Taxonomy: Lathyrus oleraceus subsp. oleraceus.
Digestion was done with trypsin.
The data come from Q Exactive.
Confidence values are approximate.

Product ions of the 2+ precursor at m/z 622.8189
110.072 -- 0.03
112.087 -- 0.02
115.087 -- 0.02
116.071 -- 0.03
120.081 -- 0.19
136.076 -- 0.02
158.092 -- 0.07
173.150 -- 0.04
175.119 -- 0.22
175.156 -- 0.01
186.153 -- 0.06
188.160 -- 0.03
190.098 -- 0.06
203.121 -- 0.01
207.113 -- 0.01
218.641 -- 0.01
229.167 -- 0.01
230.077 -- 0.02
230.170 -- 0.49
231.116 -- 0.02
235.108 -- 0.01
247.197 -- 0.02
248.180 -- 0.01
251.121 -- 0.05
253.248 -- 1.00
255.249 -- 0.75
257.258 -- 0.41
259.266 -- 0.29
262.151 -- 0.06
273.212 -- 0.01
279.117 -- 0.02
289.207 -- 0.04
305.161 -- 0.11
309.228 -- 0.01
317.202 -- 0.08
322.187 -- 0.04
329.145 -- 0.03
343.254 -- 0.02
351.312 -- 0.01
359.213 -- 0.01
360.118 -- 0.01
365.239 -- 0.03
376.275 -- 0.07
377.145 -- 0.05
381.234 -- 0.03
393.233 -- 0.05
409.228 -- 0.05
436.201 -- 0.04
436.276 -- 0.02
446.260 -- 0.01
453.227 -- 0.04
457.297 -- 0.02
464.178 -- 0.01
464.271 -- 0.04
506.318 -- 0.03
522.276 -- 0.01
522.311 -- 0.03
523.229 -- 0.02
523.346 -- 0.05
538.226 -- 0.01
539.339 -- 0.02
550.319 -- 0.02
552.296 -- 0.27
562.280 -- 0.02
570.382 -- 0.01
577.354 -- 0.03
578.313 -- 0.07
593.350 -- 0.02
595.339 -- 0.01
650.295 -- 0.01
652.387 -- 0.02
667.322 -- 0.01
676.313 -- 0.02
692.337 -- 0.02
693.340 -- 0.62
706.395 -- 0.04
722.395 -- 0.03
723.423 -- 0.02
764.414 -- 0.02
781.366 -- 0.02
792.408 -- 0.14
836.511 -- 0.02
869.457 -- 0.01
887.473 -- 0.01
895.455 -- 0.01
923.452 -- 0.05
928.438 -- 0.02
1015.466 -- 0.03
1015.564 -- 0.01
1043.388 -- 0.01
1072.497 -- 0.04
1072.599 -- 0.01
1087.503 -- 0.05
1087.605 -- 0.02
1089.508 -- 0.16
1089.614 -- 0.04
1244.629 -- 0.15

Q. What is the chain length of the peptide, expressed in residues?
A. It has 8 residues.

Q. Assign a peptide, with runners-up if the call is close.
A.
1) (tmt)-SFNDVMFR	99%

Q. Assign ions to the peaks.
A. Imm-R-NH3 at 112.087 | Imm-F at 120.081 | y1-NH3 at 158.092 | y1 at 175.119 | whole tag at 230.170 | a1 at 289.207 | y2-NH3 at 305.161 | b1 at 317.202 | y2 at 322.187 | internal NDV at 329.145 | internal FND at 377.145 | y3-NH3 at 436.201 | a2 at 436.276 | b2-H2O at 446.260 | y3 at 453.227 | b2 at 464.271 | a3 at 550.319 | y4 at 552.296 | b3 at 578.313 | y5-NH3 at 650.295 | y5 at 667.322 | b4-NH3 at 676.313 | b4 at 693.340 | a5 at 764.414 | y6 at 781.366 | b5 at 792.408 | a6 at 895.455 | b6 at 923.452 | y7 at 928.438 | prec at 1244.629

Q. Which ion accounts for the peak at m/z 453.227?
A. For m/z 453.227, the assignment is y3: the last 3 residues (MFR), charge 1+.

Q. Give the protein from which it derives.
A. formate--tetrahydrofolate ligase (KIW84_066450, A0A9D4WI23, Pisum sativum), residues 248 to 255; it is shared, with other genes numbering 1.